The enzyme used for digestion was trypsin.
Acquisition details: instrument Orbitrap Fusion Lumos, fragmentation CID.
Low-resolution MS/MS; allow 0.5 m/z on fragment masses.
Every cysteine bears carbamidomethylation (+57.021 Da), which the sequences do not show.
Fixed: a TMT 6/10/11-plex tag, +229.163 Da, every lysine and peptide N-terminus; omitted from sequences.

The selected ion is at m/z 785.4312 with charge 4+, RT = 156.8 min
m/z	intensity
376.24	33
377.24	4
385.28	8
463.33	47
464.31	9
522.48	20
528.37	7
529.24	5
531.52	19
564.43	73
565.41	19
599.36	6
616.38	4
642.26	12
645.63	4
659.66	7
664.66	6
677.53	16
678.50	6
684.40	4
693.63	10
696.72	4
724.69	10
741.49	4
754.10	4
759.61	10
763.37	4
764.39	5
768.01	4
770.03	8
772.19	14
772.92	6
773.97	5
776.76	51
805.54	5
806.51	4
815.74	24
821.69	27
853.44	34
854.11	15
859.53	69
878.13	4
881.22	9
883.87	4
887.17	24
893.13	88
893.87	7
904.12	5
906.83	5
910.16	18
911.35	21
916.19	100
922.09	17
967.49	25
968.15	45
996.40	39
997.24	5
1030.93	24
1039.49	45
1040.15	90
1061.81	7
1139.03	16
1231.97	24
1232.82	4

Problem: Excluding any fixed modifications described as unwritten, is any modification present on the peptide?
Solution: No modification to report.

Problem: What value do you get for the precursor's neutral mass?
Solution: By the relation M = (m/z − 1.00728) × 4, M is 3137.696 Da.

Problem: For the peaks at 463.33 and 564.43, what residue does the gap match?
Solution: The observed gap, 101.10, agrees with the residue mass of threonine (T), 101.05.

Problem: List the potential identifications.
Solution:
1) LYEVAIDGKEEDLGSPTGELTSK: 0.99

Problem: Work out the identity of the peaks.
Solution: 376.24 is y1, 377.24 is y1 iso1, 463.33 is y2, 464.31 is y2 iso1, 531.52 is y8^2, 564.43 is y3, 565.41 is y3 iso1, 677.53 is y4, 678.50 is y4 iso1, 724.69 is b9^2, 805.54 is b5, 853.44 is b11^2, 911.35 is b12^2, 967.49 is b13^2, 996.40 is b14^2, 1030.93 is b15-H2O^2 or b15-NH3^2, 1039.49 is b15^2, 1061.81 is y8, 1139.03 is b17^2, 1231.97 is b19^2

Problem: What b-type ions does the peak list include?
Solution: b5, b9, b11, b12, b13, b14, b15, b17 and b19.

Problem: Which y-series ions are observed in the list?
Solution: y1, y2, y3, y4 and y8.